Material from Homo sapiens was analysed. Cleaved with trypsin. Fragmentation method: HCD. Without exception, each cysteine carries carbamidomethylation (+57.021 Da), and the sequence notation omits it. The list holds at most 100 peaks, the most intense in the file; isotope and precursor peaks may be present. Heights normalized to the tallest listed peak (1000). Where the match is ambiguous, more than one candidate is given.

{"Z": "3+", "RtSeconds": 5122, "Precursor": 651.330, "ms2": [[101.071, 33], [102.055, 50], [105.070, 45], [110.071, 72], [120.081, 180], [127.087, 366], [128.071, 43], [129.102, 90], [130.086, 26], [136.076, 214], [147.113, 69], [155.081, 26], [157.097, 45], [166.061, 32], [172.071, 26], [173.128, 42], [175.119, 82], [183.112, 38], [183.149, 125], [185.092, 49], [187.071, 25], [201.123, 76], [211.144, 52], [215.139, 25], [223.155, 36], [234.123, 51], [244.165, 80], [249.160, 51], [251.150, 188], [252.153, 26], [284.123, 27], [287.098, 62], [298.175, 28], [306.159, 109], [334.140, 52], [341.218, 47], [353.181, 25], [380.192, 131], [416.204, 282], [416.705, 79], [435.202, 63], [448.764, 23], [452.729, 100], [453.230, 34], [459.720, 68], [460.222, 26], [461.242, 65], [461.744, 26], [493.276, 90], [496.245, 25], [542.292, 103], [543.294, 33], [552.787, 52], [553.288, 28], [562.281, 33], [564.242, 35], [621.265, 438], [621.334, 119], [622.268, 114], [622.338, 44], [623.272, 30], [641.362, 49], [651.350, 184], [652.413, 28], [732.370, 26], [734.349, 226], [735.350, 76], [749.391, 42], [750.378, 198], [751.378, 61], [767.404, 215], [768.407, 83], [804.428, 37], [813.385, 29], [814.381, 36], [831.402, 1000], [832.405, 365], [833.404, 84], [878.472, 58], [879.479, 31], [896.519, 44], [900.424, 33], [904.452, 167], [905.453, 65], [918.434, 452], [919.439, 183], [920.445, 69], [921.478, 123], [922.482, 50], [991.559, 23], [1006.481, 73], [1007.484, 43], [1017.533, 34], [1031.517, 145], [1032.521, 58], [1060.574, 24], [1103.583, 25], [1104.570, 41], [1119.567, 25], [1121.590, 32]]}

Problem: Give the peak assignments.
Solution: y1 +R 175.12 | y2 +M 306.16 | y3 +E 435.20 | y4 +E 564.24 | y5 +G 621.27 | y6 +L 734.35 | y7 +P 831.40 | y7^2 416.20 | y8 +S 918.43 | y8^2 459.72 | y9 +L 1031.52 | b2 +LH 251.15 | b3 +E 380.19 | b4 +L 493.28 | b5 +Q 621.33 | b6 +E 750.38 | b7 +K(+43.01) 921.48 | b7^2 461.24 | b9 +LS 1121.59 | y7-H2O 813.39 | y7-NH3 814.38 | y8-H2O 900.42 | b6-H2O 732.37 | b7-NH3 904.45 | b7-NH3^2 452.73 | b8-NH3 1017.53 | b9-H2O 1103.58 | b9-NH3 1104.57 | b9-NH3^2 552.79 | a2 223.16 | internal-SP-CO 157.10 | internal-LS-CO 173.13 | internal-LS-H2O 183.11 | internal-PL-CO 183.15 | internal-SP 185.09 | internal-GE 187.07 | internal-LS 201.12 | internal-PL 211.14 | internal-LSP 298.18 | internal-LQEK(+43.01) 542.29 | Q immonium 101.07 | E immonium 102.06 | H immonium 110.07 | b2 iso1 252.15 | y7^2 iso1 416.71 | b7-NH3^2 iso1 453.23 | y8^2 iso1 460.22 | b7^2 iso1 461.74 | internal-LQEK(+43.01) iso1 543.29 | b9-NH3^2 iso1 553.29 | y5 iso1 622.27 | b5 iso1 622.34 | y5 iso2 623.27 | y6 iso1 735.35 | b6 iso1 751.38 | y7 iso1 832.41 | y7 iso2 833.40 | b7-NH3 iso1 905.45 | y8 iso1 919.44 | y8 iso2 920.45 | b7 iso1 922.48 | y9 iso1 1032.52

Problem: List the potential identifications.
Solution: LHELQEK(+43.01)LSPLGEEMR, probability 90%

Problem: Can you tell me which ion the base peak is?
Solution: The ion at m/z 831.402 is y7, corresponding to the last 7 residues (PLGEEMR), charge 1+.

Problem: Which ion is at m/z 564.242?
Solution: It is y4 at m/z 564.242: the last 4 residues (EEMR), charge 1+.